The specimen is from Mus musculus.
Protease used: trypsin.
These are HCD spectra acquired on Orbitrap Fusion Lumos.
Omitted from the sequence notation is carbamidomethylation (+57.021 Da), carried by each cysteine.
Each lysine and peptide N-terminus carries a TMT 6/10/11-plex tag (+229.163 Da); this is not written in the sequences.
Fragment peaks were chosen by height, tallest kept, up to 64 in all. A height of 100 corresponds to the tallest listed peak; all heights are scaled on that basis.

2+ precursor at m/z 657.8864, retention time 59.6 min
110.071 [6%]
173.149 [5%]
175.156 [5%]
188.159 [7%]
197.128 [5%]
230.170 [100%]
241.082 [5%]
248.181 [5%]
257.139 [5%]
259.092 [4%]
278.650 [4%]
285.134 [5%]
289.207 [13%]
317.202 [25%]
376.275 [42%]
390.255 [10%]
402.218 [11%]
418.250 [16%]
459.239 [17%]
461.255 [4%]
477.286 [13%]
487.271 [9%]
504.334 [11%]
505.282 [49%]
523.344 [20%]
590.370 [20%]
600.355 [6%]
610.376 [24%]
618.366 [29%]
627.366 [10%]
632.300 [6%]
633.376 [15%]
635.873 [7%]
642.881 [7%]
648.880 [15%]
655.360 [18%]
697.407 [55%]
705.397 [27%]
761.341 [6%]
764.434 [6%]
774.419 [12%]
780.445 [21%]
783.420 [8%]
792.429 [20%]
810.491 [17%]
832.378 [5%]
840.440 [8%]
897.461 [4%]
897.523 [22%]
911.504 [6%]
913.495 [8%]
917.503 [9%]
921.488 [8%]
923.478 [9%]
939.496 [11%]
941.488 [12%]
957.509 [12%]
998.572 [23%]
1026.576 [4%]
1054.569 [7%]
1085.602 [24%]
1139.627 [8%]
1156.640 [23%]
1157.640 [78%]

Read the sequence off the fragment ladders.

The neutral mass calculated from the precursor m/z 657.8864 and charge 2+ is 1313.758 Da.

Here is the y series, read from the C-terminus and starting from water plus a proton (19.018):
y1 376.275: +357.257 = K(+229.16)
y2 523.344: +147.069 = F
y3 610.376: +87.032 = S
y4 697.407: +87.031 = S
y5 810.491: +113.084 = L/I
y6 897.523: +87.032 = S
y7 998.572: +101.049 = T
What is left from the last y ion to MH+: 316.19 = S with the terminal +229.16

The b series is read from the N-terminus and starts from a proton (1.007):
b1 317.202: +316.195 = S with the terminal +229.16
b2 418.250: +101.048 = T
b3 505.282: +87.032 = S
b4 618.366: +113.084 = L/I
b5 705.397: +87.031 = S
b6 792.429: +87.032 = S
b7 939.496: +147.067 = F
Subtract the last b ion from the whole peptide (MH+, less water): 357.26 = K(+229.16)

The peptide assignment is STSISSFK, for which the calculated mass is 1313.760 Da. Caveat: nothing in these steps tells L from I.

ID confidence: 99%
Fragment matches: intact tag 230.170, a1 289.207, b1 317.202, y1 376.275, a2 390.255, b2 418.250, a3 477.286, b3-H2O 487.271, b3 505.282, y2 523.344, a4 590.370, b4-H2O 600.355, y3 610.376, b4 618.366, p-H2O++ 648.880, y4 697.407, b5 705.397, a6 764.434, b6-H2O 774.419, b6 792.429, y5 810.491, y6 897.523, a7 911.504, b7-H2O 921.488, b7 939.496, y7 998.572
Probably co-isolated: GDGPVQGTIHFEQK/3 at m/z 657.69, with b2 402.218, b3 459.239, y2 504.334, y3 633.376, b5 655.360, y4 780.445, b6 783.420, b7 840.440, y5 917.503, b8 941.488, b9 1054.569